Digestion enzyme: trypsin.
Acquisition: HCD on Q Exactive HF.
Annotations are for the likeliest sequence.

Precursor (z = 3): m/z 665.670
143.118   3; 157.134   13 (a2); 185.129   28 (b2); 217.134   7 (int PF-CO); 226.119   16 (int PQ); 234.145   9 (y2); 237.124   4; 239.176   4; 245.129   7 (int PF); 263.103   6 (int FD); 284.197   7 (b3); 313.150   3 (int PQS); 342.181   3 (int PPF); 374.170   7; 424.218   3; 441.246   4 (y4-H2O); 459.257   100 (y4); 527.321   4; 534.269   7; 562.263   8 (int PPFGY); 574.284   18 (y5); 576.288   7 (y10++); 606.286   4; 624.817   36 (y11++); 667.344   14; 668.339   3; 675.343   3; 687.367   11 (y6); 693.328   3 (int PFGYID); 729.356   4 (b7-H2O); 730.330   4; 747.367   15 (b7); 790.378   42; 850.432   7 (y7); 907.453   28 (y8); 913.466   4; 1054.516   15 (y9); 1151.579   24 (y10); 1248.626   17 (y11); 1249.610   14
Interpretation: IAVFDSNPPFGYIDPQSK
How sure: 99%
Calculated mass: 1993.9785 Da | Share of listed intensity explained: 77%